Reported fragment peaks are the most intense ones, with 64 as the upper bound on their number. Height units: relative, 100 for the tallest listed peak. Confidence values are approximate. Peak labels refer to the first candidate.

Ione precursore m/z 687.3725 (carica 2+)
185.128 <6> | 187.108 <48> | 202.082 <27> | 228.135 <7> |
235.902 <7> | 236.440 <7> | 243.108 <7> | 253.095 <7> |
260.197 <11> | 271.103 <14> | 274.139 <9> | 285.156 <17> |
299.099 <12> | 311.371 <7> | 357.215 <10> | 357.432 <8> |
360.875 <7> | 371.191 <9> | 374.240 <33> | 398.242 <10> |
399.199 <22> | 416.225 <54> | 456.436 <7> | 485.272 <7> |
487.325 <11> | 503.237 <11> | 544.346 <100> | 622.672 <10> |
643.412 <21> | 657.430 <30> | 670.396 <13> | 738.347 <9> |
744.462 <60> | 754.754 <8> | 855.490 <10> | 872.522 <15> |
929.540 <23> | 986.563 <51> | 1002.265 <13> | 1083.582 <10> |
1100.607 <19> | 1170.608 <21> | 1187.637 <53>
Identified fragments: y2 +IK 260.20; y3 +N 374.24; y4 +L 487.33; y5 +G 544.35; y6 +I 657.43; y7 +S 744.46; y8 +Q 872.52; y9 +G 929.54; y10 +G 986.56; y11 +N 1100.61; y12 +S 1187.64; b2 +SV 187.11; b3 +S 274.14; y3-NH3 357.22; y8-NH3 855.49; y10-NH3^2 485.27; y11-NH3 1083.58; y12-NH3 1170.61; int. SN 202.08; int. LN 228.14; int. GGQ 243.11; int. GLN 285.16; int. IGLN 398.24
Plausible peptides:
* SVSNGGQSIGLNIK: confident, 99%
Formula: C57H100N18O21
Error: -0.4 ppm
Bonds covered: 11 of 13
Protein's organism: Chlorobaculum tepidum

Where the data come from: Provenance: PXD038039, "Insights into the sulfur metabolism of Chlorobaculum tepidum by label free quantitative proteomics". Organism(s): Chlorobaculum tepidum TLS. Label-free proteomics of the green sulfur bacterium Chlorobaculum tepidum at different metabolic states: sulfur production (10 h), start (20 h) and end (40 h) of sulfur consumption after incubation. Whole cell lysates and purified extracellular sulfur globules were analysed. Cleavage enzyme: trypsin. Fragmentation | HCD.